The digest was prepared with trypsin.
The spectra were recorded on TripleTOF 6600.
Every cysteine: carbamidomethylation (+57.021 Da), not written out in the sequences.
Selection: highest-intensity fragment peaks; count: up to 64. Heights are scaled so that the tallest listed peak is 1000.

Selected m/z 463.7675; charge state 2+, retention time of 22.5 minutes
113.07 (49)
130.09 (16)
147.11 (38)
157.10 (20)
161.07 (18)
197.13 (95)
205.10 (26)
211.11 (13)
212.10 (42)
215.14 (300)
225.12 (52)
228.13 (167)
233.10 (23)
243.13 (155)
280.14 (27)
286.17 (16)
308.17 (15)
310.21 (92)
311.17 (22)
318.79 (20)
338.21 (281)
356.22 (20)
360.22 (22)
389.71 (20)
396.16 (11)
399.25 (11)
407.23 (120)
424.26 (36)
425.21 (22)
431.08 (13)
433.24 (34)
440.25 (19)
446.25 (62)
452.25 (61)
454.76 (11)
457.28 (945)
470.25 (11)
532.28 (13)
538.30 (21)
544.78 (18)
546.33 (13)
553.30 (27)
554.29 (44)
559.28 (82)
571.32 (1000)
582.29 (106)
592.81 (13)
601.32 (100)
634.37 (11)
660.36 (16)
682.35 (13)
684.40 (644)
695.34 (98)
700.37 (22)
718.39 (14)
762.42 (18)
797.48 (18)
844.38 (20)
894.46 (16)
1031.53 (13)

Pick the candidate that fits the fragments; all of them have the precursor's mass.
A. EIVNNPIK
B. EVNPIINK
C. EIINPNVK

Option C.

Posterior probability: 99%
Fragment ions: 130.09 y1-NH3, 147.11 y1, 212.10 internal-NP, 215.14 a2, 225.12 b2-H2O, 228.13 internal-IN, 243.13 b2, 311.17 internal-PNV, 338.21 b3-H2O, 356.22 b3, 360.22 y3, 399.25 y7++, 425.21 internal-NPNV, 440.25 y4-NH3, 452.25 b4-H2O, 454.76 parent-H2O++, 457.28 y4, 470.25 b4, 554.29 y5-NH3, 571.32 y5, 684.40 y6, 762.42 b7-H2O, 797.48 y7